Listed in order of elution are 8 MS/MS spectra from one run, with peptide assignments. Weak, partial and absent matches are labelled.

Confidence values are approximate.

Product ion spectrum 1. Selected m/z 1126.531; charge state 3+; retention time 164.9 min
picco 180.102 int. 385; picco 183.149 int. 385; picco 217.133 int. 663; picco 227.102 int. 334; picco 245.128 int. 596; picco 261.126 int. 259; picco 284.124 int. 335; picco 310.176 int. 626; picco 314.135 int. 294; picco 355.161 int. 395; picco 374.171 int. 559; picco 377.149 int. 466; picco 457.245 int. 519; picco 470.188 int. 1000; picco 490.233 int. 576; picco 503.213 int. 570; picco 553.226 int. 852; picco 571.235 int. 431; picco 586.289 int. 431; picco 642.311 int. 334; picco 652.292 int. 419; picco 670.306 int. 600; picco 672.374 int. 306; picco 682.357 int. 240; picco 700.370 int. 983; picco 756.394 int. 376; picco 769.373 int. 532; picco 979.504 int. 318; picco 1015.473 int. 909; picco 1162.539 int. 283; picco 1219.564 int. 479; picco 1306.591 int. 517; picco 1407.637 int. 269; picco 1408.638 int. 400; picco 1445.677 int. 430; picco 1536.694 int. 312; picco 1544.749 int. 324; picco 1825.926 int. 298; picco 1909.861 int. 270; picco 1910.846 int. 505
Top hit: IM(ox)TGAPIPEGADTVVPFEETSGFGSDAVEFYK
Assignment confidence: probable
Formula: C152H225N33O52S
Matched intensity: 61%
Backbone bonds with an ion: 14 of 31
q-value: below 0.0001
Peaks accounted for:
picco 180.102 int. 385 [?]; picco 183.149 int. 385 [?]; picco 217.133 int. 663 [?]; picco 227.102 int. 334 [?]; picco 245.128 int. 596 [?]; picco 261.126 int. 259 [b2+]; picco 284.124 int. 335 [internal PEG]; picco 310.176 int. 626 [y2+]; picco 314.135 int. 294 [?]; picco 355.161 int. 395 [internal PEGA]; picco 374.171 int. 559 [internal PFE]; picco 377.149 int. 466 [internal M(ox)TGA]; picco 457.245 int. 519 [y3+]; picco 470.188 int. 1000 [internal PEGAD]; picco 490.233 int. 576 [b5+]; picco 503.213 int. 570 [internal PFEE]; picco 553.226 int. 852 [?]; picco 571.235 int. 431 [internal PEGADT]; picco 586.289 int. 431 [y4+]; picco 642.311 int. 334 [?]; picco 652.292 int. 419 [?]; picco 670.306 int. 600 [?]; picco 672.374 int. 306 [a7+]; picco 682.357 int. 240 [b7-H2O+]; picco 700.370 int. 983 [b7+]; picco 756.394 int. 376 [y6+]; picco 769.373 int. 532 [?]; picco 979.504 int. 318 [?]; picco 1015.473 int. 909 [y9+]; picco 1162.539 int. 283 [y10+]; picco 1219.564 int. 479 [y11+]; picco 1306.591 int. 517 [y12+]; picco 1407.637 int. 269 [y13+]; picco 1408.638 int. 400 [y13+ isotope]; picco 1445.677 int. 430 [?]; picco 1536.694 int. 312 [y14+]; picco 1544.749 int. 324 [?]; picco 1825.926 int. 298 [?]; picco 1909.861 int. 270 [y17+]; picco 1910.846 int. 505 [?]

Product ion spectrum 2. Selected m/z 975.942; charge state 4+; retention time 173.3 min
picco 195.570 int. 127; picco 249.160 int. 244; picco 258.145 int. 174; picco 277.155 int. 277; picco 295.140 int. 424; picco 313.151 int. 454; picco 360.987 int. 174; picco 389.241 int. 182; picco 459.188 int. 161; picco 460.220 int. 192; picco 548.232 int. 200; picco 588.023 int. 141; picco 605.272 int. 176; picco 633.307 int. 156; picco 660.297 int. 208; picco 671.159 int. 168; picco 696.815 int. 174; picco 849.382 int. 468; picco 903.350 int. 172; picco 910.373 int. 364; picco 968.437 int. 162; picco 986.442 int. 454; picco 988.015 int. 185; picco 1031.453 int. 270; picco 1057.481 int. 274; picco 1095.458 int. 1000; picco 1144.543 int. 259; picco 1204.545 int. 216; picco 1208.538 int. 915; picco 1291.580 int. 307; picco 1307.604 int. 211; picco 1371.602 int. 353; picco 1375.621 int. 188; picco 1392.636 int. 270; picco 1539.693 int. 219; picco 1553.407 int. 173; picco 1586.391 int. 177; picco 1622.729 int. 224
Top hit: YFHSM(ox)LDQGIYLAPSQFEAM(ox)FTSFAHTDEDLEK
Assignment confidence: probable
Formula: C176H250N40O57S2
Matched intensity: 82%
Backbone bonds with an ion: 13 of 32
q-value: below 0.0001
Peaks accounted for:
picco 195.570 int. 127 [?]; picco 249.160 int. 244 [internal IY-CO]; picco 258.145 int. 174 [y2-H2O+]; picco 277.155 int. 277 [internal IY]; picco 295.140 int. 424 [internal PSQ-H2O]; picco 313.151 int. 454 [internal PSQ]; picco 360.987 int. 174 [?]; picco 389.241 int. 182 [y3+]; picco 459.188 int. 161 [?]; picco 460.220 int. 192 [internal PSQF]; picco 548.232 int. 200 [b9++]; picco 588.023 int. 141 [?]; picco 605.272 int. 176 [?]; picco 633.307 int. 156 [y5+]; picco 660.297 int. 208 [internal PSQFEA]; picco 671.159 int. 168 [?]; picco 696.815 int. 174 [y12++]; picco 849.382 int. 468 [y7+]; picco 903.350 int. 172 [?]; picco 910.373 int. 364 [b7+]; picco 968.437 int. 162 [y8-H2O+]; picco 986.442 int. 454 [y8+]; picco 988.015 int. 185 [?]; picco 1031.453 int. 270 [b9-CH4SO+]; picco 1057.481 int. 274 [y9+]; picco 1095.458 int. 1000 [b9+]; picco 1144.543 int. 259 [b10-CH4SO+]; picco 1204.545 int. 216 [y10+]; picco 1208.538 int. 915 [b10+]; picco 1291.580 int. 307 [y11+]; picco 1307.604 int. 211 [b11-CH4SO+]; picco 1371.602 int. 353 [b11+]; picco 1375.621 int. 188 [?]; picco 1392.636 int. 270 [y12+]; picco 1539.693 int. 219 [y13+]; picco 1553.407 int. 173 [?]; picco 1586.391 int. 177 [?]; picco 1622.729 int. 224 [y14-CH4SO+]

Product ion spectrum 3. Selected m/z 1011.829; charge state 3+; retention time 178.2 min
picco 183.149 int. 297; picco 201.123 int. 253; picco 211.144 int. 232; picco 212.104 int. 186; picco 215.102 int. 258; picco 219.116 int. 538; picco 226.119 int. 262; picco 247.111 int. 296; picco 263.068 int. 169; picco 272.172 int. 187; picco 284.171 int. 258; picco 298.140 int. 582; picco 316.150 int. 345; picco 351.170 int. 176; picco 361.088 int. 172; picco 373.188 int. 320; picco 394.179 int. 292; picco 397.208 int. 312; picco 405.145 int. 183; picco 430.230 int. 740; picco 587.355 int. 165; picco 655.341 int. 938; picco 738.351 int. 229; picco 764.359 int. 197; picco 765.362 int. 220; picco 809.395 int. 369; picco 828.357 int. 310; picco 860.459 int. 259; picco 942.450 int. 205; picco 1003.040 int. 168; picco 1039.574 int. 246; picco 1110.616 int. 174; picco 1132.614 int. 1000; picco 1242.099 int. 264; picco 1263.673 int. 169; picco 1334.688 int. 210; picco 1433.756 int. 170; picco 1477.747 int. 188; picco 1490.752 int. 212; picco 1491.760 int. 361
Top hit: VDTVYEQM(ox)VFAEATVAMPLIAGYAYHK
Assignment confidence: probable
Formula: C139H209N31O41S2
Matched intensity: 35%
Backbone bonds with an ion: 8 of 26
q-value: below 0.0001
Peaks accounted for:
picco 183.149 int. 297 [?]; picco 201.123 int. 253 [?]; picco 211.144 int. 232 [?]; picco 212.104 int. 186 [?]; picco 215.102 int. 258 [b2+]; picco 219.116 int. 538 [?]; picco 226.119 int. 262 [?]; picco 247.111 int. 296 [?]; picco 263.068 int. 169 [?]; picco 272.172 int. 187 [?]; picco 284.171 int. 258 [y2+]; picco 298.140 int. 582 [b3-H2O+]; picco 316.150 int. 345 [b3+]; picco 351.170 int. 176 [?]; picco 361.088 int. 172 [?]; picco 373.188 int. 320 [?]; picco 394.179 int. 292 [internal M(ox)VF]; picco 397.208 int. 312 [b4-H2O+]; picco 405.145 int. 183 [internal EQM(ox)]; picco 430.230 int. 740 [?]; picco 587.355 int. 165 [?]; picco 655.341 int. 938 [?]; picco 738.351 int. 229 [y6+]; picco 764.359 int. 197 [?]; picco 765.362 int. 220 [?]; picco 809.395 int. 369 [y7+]; picco 828.357 int. 310 [?]; picco 860.459 int. 259 [?]; picco 942.450 int. 205 [?]; picco 1003.040 int. 168 [?]; picco 1039.574 int. 246 [?]; picco 1110.616 int. 174 [?]; picco 1132.614 int. 1000 [y10+]; picco 1242.099 int. 264 [?]; picco 1263.673 int. 169 [?]; picco 1334.688 int. 210 [y12+]; picco 1433.756 int. 170 [y13+]; picco 1477.747 int. 188 [?]; picco 1490.752 int. 212 [?]; picco 1491.760 int. 361 [?]

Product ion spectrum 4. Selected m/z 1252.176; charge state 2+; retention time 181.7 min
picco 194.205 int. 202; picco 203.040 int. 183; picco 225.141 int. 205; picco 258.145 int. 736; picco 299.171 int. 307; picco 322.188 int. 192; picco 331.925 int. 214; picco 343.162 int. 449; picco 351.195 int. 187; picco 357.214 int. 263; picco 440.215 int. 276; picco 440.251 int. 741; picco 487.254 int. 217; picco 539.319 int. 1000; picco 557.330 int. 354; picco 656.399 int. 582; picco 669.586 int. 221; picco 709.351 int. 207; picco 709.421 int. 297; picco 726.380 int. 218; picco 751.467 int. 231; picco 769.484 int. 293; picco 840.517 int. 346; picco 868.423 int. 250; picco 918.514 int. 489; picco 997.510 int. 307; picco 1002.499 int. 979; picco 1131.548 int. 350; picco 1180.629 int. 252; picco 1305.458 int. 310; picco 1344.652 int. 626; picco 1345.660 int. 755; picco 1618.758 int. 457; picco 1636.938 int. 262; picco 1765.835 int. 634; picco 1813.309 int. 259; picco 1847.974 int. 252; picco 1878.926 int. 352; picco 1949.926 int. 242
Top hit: SGIVTVVLAKPGDAVSAAQALMYIE
Assignment confidence: probable
Formula: C112H187N27O35S
Matched intensity: 43%
Backbone bonds with an ion: 8 of 24
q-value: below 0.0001
Peaks accounted for:
picco 194.205 int. 202 [?]; picco 203.040 int. 183 [?]; picco 225.141 int. 205 [?]; picco 258.145 int. 736 [b3+]; picco 299.171 int. 307 [?]; picco 322.188 int. 192 [?]; picco 331.925 int. 214 [?]; picco 343.162 int. 449 [internal GDAV]; picco 351.195 int. 187 [?]; picco 357.214 int. 263 [b4+]; picco 440.215 int. 276 [internal PGDAV]; picco 440.251 int. 741 [b5-H2O+]; picco 487.254 int. 217 [?]; picco 539.319 int. 1000 [b6-H2O+]; picco 557.330 int. 354 [b6+]; picco 656.399 int. 582 [b7+]; picco 669.586 int. 221 [?]; picco 709.351 int. 207 [?]; picco 709.421 int. 297 [?]; picco 726.380 int. 218 [?]; picco 751.467 int. 231 [b8-H2O+]; picco 769.484 int. 293 [b8+]; picco 840.517 int. 346 [b9+]; picco 868.423 int. 250 [?]; picco 918.514 int. 489 [b20++]; picco 997.510 int. 307 [?]; picco 1002.499 int. 979 [?]; picco 1131.548 int. 350 [?]; picco 1180.629 int. 252 [?]; picco 1305.458 int. 310 [?]; picco 1344.652 int. 626 [?]; picco 1345.660 int. 755 [?]; picco 1618.758 int. 457 [?]; picco 1636.938 int. 262 [b18+]; picco 1765.835 int. 634 [?]; picco 1813.309 int. 259 [?]; picco 1847.974 int. 252 [y18+]; picco 1878.926 int. 352 [?]; picco 1949.926 int. 242 [?]

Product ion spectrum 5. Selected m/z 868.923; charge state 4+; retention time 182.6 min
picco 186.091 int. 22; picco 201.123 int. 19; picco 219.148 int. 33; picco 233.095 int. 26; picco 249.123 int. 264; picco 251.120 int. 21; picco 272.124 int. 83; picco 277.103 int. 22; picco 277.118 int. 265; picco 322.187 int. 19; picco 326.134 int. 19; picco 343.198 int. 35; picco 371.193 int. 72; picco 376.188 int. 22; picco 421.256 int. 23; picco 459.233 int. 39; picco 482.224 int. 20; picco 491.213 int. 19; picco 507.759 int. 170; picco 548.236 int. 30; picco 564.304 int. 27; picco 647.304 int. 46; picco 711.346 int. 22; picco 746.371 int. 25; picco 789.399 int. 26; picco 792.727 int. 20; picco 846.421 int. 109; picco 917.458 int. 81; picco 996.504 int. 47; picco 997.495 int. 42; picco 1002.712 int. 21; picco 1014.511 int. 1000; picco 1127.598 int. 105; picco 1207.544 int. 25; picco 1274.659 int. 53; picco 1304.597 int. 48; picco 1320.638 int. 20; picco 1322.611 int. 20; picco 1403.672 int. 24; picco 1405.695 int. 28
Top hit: FEVDGVVFEDGSKLESDLTMFIPAGSGHSVFR
Assignment confidence: probable
Formula: C156H234N38O50S
Matched intensity: 86%
Backbone bonds with an ion: 15 of 31
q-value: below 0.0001
Peaks accounted for:
picco 186.091 int. 22 [?]; picco 201.123 int. 19 [?]; picco 219.148 int. 33 [?]; picco 233.095 int. 26 [internal TM]; picco 249.123 int. 264 [a2+]; picco 251.120 int. 21 [?]; picco 272.124 int. 83 [internal VDG]; picco 277.103 int. 22 [?]; picco 277.118 int. 265 [b2+]; picco 322.187 int. 19 [y2+]; picco 326.134 int. 19 [?]; picco 343.198 int. 35 [?]; picco 371.193 int. 72 [internal VDGV]; picco 376.188 int. 22 [b3+]; picco 421.256 int. 23 [y3+]; picco 459.233 int. 39 [y9++]; picco 482.224 int. 20 [?]; picco 491.213 int. 19 [b4+]; picco 507.759 int. 170 [y10++]; picco 548.236 int. 30 [b5+]; picco 564.304 int. 27 [y11++]; picco 647.304 int. 46 [b6+]; picco 711.346 int. 22 [?]; picco 746.371 int. 25 [b7+]; picco 789.399 int. 26 [y7+]; picco 792.727 int. 20 [?]; picco 846.421 int. 109 [y8+]; picco 917.458 int. 81 [y9+]; picco 996.504 int. 47 [y10-H2O+]; picco 997.495 int. 42 [?]; picco 1002.712 int. 21 [?]; picco 1014.511 int. 1000 [y10+]; picco 1127.598 int. 105 [y11+]; picco 1207.544 int. 25 [?]; picco 1274.659 int. 53 [y12+]; picco 1304.597 int. 48 [?]; picco 1320.638 int. 20 [?]; picco 1322.611 int. 20 [?]; picco 1403.672 int. 24 [?]; picco 1405.695 int. 28 [y13+]

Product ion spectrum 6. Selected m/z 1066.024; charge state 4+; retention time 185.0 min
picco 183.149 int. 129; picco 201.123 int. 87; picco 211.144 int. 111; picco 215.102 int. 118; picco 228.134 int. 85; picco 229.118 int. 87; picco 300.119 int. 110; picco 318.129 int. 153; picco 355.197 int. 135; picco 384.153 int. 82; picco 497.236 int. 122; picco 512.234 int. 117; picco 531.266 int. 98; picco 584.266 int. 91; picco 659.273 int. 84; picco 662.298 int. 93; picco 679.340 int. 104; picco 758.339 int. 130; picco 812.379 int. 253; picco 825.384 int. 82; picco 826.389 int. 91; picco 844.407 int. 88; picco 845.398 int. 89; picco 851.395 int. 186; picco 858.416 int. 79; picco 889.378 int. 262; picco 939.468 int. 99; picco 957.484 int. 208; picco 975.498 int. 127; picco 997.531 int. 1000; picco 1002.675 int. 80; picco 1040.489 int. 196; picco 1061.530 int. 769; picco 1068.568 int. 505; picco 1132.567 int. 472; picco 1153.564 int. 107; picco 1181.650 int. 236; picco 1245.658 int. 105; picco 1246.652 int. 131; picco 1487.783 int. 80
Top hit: TTDVTGSVTLPEGVEM(ox)VMPGDNLSIDVELIAPIAM(ox)EESLR
Assignment confidence: unlikely
Lower-ranked matches: TTDVTGSVTLPEGVEMVM(ox)PGDNLSIDVELIAPIAM(ox)EESLR - unlikely
The fragments leave the site open.
Peaks accounted for (top candidate):
picco 183.149 int. 129 [?]; picco 201.123 int. 87 [?]; picco 211.144 int. 111 [?]; picco 215.102 int. 118 [?]; picco 228.134 int. 85 [?]; picco 229.118 int. 87 [?]; picco 300.119 int. 110 [b3-H2O+]; picco 318.129 int. 153 [b3+]; picco 355.197 int. 135 [?]; picco 384.153 int. 82 [internal PGDN]; picco 497.236 int. 122 [internal PGDNL]; picco 512.234 int. 117 [internal PEGVE]; picco 531.266 int. 98 [y9++]; picco 584.266 int. 91 [internal PGDNLS]; picco 659.273 int. 84 [internal PEGVEM(ox)]; picco 662.298 int. 93 [b7+]; picco 679.340 int. 104 [?]; picco 758.339 int. 130 [?]; picco 812.379 int. 253 [?]; picco 825.384 int. 82 [?]; picco 826.389 int. 91 [?]; picco 844.407 int. 88 [b9-H2O+]; picco 845.398 int. 89 [?]; picco 851.395 int. 186 [y7+]; picco 858.416 int. 79 [?]; picco 889.378 int. 262 [?]; picco 939.468 int. 99 [?]; picco 957.484 int. 208 [b10-H2O+]; picco 975.498 int. 127 [b10+]; picco 997.531 int. 1000 [y9-CH4SO+]; picco 1002.675 int. 80 [?]; picco 1040.489 int. 196 [?]; picco 1061.530 int. 769 [y9+]; picco 1068.568 int. 505 [y10-CH4SO+]; picco 1132.567 int. 472 [y10+]; picco 1153.564 int. 107 [?]; picco 1181.650 int. 236 [y11-CH4SO+]; picco 1245.658 int. 105 [y11+]; picco 1246.652 int. 131 [y11+ isotope]; picco 1487.783 int. 80 [y13+]

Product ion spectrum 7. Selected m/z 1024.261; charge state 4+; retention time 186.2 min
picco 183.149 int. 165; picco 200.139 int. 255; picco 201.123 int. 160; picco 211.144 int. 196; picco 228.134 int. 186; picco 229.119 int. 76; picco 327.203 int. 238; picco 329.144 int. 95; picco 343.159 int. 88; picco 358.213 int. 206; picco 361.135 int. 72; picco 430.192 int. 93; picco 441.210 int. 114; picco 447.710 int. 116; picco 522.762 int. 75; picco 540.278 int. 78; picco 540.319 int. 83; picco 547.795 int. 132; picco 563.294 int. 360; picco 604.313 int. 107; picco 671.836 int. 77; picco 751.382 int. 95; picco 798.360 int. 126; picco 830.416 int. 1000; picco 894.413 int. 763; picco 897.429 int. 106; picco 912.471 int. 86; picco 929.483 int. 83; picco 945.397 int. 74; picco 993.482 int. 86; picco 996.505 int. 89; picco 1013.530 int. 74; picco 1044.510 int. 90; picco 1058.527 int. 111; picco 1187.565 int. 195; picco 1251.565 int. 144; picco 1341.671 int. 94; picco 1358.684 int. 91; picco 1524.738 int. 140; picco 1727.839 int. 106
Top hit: NLVQENTLTVNDLVFPLFVM(ox)PGTNAVEEVPSM(ox)PGSFR
Assignment confidence: probable
Formula: C182H285N45O58S2
Matched intensity: 71%
Backbone bonds with an ion: 9 of 36
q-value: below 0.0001
Peaks accounted for:
picco 183.149 int. 165 [?]; picco 200.139 int. 255 [a2+]; picco 201.123 int. 160 [?]; picco 211.144 int. 196 [?]; picco 228.134 int. 186 [b2+]; picco 229.119 int. 76 [?]; picco 327.203 int. 238 [b3+]; picco 329.144 int. 95 [internal VND]; picco 343.159 int. 88 [internal NDL]; picco 358.213 int. 206 [internal FPL]; picco 361.135 int. 72 [?]; picco 430.192 int. 93 [internal TVND]; picco 441.210 int. 114 [internal PGTNA]; picco 447.710 int. 116 [y8++]; picco 522.762 int. 75 [?]; picco 540.278 int. 78 [internal PGTNAV]; picco 540.319 int. 83 [?]; picco 547.795 int. 132 [?]; picco 563.294 int. 360 [y5+]; picco 604.313 int. 107 [internal PLFVM(ox)]; picco 671.836 int. 77 [?]; picco 751.382 int. 95 [?]; picco 798.360 int. 126 [?]; picco 830.416 int. 1000 [y8-CH4SO+]; picco 894.413 int. 763 [y8+]; picco 897.429 int. 106 [?]; picco 912.471 int. 86 [b8+]; picco 929.483 int. 83 [y9-CH4SO+]; picco 945.397 int. 74 [?]; picco 993.482 int. 86 [y9+]; picco 996.505 int. 89 [b9-NH3+]; picco 1013.530 int. 74 [b9+]; picco 1044.510 int. 90 [?]; picco 1058.527 int. 111 [y10-CH4SO+]; picco 1187.565 int. 195 [y11-CH4SO+]; picco 1251.565 int. 144 [y11+]; picco 1341.671 int. 94 [b12+]; picco 1358.684 int. 91 [?]; picco 1524.738 int. 140 [?]; picco 1727.839 int. 106 [?]

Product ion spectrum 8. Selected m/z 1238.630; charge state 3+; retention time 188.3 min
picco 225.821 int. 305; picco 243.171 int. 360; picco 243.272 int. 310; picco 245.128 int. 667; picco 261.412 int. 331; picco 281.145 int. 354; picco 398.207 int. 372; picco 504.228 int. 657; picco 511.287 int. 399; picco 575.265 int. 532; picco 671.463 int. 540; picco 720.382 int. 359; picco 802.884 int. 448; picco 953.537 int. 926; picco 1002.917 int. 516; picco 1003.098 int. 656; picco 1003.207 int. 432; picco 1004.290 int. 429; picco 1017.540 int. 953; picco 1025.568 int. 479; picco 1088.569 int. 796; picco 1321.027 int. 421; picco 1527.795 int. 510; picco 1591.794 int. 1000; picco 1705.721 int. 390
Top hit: IASGLSPASQLVYNNFIEAFPFMQAPVNM(ox)VSGVAK
Assignment confidence: possible
Peaks accounted for:
picco 225.821 int. 305 [?]; picco 243.171 int. 360 [?]; picco 243.272 int. 310 [?]; picco 245.128 int. 667 [?]; picco 261.412 int. 331 [?]; picco 281.145 int. 354 [?]; picco 398.207 int. 372 [?]; picco 504.228 int. 657 [internal PFMQ]; picco 511.287 int. 399 [b6-H2O+]; picco 575.265 int. 532 [internal PFMQA]; picco 671.463 int. 540 [?]; picco 720.382 int. 359 [?]; picco 802.884 int. 448 [?]; picco 953.537 int. 926 [y10-CH4SO+]; picco 1002.917 int. 516 [?]; picco 1003.098 int. 656 [?]; picco 1003.207 int. 432 [?]; picco 1004.290 int. 429 [?]; picco 1017.540 int. 953 [y10+]; picco 1025.568 int. 479 [b11+]; picco 1088.569 int. 796 [y11+]; picco 1321.027 int. 421 [?]; picco 1527.795 int. 510 [y15-CH4SO+]; picco 1591.794 int. 1000 [y15+]; picco 1705.721 int. 390 [?]

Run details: The sample was taken from Chlorobaculum tepidum TLS. Sample details: material: whole cell lysate; time: 40 hours post incubation. Proteins were proteolysed with trypsin. Dissociation method: HCD.